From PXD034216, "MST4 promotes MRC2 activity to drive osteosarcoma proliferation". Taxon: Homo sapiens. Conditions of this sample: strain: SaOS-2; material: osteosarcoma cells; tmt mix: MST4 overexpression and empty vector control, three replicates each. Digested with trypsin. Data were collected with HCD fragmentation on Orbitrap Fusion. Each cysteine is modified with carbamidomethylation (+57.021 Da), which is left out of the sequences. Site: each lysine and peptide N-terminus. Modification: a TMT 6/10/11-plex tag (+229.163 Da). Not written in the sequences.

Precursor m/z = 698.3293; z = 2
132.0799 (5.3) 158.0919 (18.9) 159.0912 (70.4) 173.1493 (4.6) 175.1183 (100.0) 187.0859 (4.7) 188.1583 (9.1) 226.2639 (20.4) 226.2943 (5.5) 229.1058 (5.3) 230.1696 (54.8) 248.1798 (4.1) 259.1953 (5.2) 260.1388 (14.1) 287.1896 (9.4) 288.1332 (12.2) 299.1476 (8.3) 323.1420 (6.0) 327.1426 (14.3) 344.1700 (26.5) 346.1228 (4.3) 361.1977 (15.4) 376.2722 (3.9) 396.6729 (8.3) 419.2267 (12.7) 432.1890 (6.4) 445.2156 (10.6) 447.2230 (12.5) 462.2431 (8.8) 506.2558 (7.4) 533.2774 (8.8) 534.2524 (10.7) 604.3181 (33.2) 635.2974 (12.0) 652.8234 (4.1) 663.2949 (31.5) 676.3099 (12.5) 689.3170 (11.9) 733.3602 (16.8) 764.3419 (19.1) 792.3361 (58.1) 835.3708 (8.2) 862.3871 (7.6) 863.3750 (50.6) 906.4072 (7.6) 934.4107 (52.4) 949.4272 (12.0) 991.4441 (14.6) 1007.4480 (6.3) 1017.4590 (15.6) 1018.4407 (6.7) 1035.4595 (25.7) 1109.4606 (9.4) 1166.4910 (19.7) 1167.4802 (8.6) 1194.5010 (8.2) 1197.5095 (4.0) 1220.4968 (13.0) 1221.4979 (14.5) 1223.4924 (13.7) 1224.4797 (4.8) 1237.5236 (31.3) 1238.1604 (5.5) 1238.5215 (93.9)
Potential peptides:
  GCSEEAATWR: 0.99
Species: Homo sapiens; Precursor neutral mass: 1394.644 Da; Stretches of unproven order: none
Peak annotations: 158.0919 [y_1-NH3]; 159.0912 [imm. W]; 175.1183 [y_1]; 230.1696 [cleaved tag]; 259.1953 [a_1]; 260.1388 [internal TW-CO]; 287.1896 [b_1]; 288.1332 [internal TW]; 344.1700 [y_2-NH3]; 346.1228 [internal SEE]; 361.1977 [y_2]; 419.2267 [a_2]; 445.2156 [y_3-NH3]; 447.2230 [b_2]; 462.2431 [y_3]; 506.2558 [a_3]; 533.2774 [y_4]; 534.2524 [b_3]; 604.3181 [y_5]; 635.2974 [a_4]; 663.2949 [b_4]; 689.3170 [p-H2O++]; 733.3602 [y_6]; 764.3419 [a_5]; 792.3361 [b_5]; 863.3750 [b_6]; 934.4107 [b_7]; 949.4272 [y_8]; 1035.4595 [b_8]; 1109.4606 [y_9]